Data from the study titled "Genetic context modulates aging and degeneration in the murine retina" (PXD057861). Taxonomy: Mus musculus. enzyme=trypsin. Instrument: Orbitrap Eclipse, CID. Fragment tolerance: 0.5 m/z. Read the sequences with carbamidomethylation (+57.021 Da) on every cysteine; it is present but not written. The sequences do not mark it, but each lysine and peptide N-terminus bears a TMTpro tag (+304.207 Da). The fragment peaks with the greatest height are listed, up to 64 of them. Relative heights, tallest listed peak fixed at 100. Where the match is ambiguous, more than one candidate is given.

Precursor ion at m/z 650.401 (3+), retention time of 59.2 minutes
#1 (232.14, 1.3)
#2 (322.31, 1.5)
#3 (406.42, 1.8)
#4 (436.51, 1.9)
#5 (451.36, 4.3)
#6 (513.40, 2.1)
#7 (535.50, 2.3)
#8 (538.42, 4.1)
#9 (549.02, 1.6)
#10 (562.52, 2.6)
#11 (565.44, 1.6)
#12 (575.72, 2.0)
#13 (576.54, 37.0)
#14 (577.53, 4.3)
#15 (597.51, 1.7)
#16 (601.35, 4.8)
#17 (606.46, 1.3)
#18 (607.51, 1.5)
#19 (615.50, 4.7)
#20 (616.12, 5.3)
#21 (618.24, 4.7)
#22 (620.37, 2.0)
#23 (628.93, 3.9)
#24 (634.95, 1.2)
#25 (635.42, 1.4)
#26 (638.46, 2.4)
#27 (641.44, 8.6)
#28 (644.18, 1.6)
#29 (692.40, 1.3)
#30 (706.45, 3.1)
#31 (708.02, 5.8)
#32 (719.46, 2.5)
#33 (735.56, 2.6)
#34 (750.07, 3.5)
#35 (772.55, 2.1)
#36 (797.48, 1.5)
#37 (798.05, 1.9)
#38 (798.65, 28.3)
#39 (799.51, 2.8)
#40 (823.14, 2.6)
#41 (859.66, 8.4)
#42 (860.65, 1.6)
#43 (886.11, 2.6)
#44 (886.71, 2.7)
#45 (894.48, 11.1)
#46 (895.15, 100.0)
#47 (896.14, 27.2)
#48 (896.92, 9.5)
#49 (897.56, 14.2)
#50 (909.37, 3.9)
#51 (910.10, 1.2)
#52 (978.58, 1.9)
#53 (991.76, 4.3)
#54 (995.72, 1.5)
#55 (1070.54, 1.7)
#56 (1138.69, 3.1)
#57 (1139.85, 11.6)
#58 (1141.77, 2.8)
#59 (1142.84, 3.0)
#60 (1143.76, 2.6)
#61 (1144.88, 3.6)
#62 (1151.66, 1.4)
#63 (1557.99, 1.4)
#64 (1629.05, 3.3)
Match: TEALKPYSK
P(correct): 99%
Molecular formula: C71[13C]21H152N14[15N]6O24
Calculated mass: 1948.1815 Da
Backbone bonds with an ion: 6 of 8
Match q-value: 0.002
Assignments:
451.36 y1
535.50 b2
538.42 y2
576.54 b5++
706.45 b7++
708.02 y7++
719.46 b4
750.07 b8++
772.55 y8++
798.65 y4
799.51 y4 13C